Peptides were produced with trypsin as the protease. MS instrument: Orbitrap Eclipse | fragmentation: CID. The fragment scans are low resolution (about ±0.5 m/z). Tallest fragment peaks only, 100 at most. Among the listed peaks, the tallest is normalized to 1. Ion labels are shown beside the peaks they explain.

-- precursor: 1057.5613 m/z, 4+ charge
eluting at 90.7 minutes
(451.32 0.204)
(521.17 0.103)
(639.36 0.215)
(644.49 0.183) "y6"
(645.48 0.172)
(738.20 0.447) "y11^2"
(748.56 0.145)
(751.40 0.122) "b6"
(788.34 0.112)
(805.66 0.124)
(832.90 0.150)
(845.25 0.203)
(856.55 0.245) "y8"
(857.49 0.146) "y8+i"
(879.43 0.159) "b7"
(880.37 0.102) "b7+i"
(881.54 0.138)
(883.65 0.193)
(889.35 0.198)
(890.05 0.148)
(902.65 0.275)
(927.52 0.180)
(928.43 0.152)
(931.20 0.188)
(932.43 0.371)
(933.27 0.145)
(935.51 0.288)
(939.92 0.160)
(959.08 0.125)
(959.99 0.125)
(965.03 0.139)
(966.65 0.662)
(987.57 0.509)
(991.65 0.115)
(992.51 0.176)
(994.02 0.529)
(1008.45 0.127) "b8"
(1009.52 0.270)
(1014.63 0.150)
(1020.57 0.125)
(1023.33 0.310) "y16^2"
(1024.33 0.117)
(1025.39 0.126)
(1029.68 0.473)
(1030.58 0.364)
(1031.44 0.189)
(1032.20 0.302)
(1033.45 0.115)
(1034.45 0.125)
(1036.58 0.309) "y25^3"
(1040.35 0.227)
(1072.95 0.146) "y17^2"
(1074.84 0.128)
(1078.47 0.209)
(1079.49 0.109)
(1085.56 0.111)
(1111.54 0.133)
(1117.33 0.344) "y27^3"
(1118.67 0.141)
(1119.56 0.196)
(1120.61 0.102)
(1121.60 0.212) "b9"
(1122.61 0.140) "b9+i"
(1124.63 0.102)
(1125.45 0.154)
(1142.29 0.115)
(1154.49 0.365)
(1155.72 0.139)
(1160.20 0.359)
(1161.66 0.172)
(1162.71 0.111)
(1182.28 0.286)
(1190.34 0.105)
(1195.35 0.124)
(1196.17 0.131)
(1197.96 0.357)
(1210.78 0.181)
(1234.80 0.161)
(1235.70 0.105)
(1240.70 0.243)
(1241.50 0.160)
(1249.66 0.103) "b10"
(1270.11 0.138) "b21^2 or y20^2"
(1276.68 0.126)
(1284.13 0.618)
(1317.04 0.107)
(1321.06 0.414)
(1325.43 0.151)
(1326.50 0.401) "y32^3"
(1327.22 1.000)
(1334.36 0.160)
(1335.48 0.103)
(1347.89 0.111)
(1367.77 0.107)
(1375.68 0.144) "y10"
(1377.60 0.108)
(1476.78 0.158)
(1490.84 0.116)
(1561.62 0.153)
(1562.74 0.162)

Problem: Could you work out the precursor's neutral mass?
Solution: The calculation (m/z − 1.00728) × 4 returns 4226.216 Da.

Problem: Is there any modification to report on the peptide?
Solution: Yes, it has a TMTpro tag on K26.

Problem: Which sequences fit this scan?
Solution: LHEEEIQELQAQIQEQHVQIDVDVSK(+304.21)PDLTAALR (confidence 99%)

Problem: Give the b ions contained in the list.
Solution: b6, b7, b8, b9 and b10.

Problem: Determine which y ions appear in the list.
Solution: y6, y8, y10, y11, y16, y17, y25, y27 and y32.

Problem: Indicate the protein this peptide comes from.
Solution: Vimentin (VIM, P08670), residues 237 to 270.

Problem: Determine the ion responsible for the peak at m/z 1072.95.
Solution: m/z 1072.95 = y17^2; the last 17 residues (VQIDVDVSKPDLTAALR), charge 2+.